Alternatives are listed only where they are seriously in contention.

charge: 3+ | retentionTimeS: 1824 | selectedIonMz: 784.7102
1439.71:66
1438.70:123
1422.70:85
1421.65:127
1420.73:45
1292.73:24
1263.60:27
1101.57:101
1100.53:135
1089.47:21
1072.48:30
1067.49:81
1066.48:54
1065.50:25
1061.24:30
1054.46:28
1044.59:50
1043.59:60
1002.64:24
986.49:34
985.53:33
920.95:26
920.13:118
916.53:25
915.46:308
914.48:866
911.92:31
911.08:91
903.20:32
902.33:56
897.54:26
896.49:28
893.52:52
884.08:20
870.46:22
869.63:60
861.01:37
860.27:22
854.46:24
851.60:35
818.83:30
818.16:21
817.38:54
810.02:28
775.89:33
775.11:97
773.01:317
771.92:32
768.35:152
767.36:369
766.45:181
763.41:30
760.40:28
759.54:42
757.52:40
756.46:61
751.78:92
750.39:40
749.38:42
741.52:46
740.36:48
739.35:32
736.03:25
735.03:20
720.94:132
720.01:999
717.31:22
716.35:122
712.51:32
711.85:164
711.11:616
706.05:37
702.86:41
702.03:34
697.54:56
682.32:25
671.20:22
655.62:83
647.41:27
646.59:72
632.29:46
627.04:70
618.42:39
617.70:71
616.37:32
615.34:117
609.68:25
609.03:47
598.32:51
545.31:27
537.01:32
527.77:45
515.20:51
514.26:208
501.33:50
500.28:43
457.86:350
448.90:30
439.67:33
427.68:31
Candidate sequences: {"QHGAHLINMSYGEPTTTPNAGR": "secure, 99%"}
PTMs: none; Chemical formula: C99H154N32O33S; Monoisotopic mass: 2351.1077 Da; Protein: tripeptidyl-peptidase II (CHLRE_16g675350v5, A0A2K3CVF8); Precursor neutral mass: 2351.109 Da; Order not shown by the fragments: Q1-S10, P18-R22
Fragment matches: 514.26: y5, 615.34: y6, 716.35: y7, 817.38: y8, 914.48: y9, 457.86: y9^2, 1043.59: y10, 1100.53: y11, 1263.60: y12, 632.29: y12^2, 655.62: b12^2, 1438.70: b13, 720.01: b13^2, 818.83: b15^2, 920.13: b17^2, 598.32: y6-NH3, 896.49: y9-H2O, 740.36: b7-NH3, 854.46: b8-NH3, 1072.48: b10-NH3, 1421.65: b13-NH3, 711.11: b13-H2O^2, 911.08: b17-H2O^2, 515.20: y5 iso1, 717.31: y7 iso1, 915.46: y9 iso1, 1044.59: y10 iso1, 1101.57: y11 iso1, 1422.70: b13-NH3 iso1, 1439.71: b13 iso1

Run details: Sampled organism(s): Chlamydomonas reinhardtii. Sample conditions: run type: fraction series; material: whole cells; fraction: 50. Peptides were generated by digestion with trypsin. Fragmentation | CID. Fragment tolerance: 0.5 m/z.